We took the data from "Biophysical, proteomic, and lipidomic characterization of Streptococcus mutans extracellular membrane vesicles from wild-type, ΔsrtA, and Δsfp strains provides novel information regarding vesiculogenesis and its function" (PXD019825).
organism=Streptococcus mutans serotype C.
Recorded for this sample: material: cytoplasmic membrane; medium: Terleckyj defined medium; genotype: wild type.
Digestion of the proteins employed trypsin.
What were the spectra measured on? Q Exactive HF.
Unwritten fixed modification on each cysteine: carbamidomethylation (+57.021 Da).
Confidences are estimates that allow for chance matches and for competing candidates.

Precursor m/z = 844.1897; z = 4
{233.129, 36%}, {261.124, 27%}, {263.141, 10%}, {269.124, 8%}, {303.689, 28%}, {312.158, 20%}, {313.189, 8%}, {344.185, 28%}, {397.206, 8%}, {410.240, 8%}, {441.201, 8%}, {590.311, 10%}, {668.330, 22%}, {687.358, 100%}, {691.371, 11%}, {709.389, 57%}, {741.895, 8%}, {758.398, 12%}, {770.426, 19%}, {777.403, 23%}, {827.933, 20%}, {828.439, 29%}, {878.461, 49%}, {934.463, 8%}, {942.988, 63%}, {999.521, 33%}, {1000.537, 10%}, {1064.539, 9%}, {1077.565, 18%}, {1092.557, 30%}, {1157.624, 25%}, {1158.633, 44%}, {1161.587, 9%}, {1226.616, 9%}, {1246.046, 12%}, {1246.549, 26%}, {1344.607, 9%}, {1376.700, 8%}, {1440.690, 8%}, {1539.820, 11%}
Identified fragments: 590.311 y5; 687.358 y6 +P; 344.185 y6++; 758.398 y7 +A; 691.371 y13++; 741.895 y14++ +T; 777.403 y15++ +A; 827.933 y16++ +T; 878.461 y17++ +T; 942.988 y18++ +E; 999.521 y19++ +I; 1092.557 y21++ +GE; 313.189 b3 +VVN; 410.240 b4 +P; 709.389 b7 +LGQ[Deamidated]; 1077.565 b11; 1376.700 b14 +LGE; 934.463 y18-NH3++; 1226.616 y24-NH3++; 312.158 int PVD; 397.206 int PLGQ[Deamidated]; 441.201 int Q[Deamidated]PVD; 828.439 y16++ isotope
Peptide: VVNPLGQ[Deamidated]PVDGLGEIETTATRPVEAAAPGVMQR (prob. 80%) or something else (prob. 20%)
Observed mass: 3372.730 Da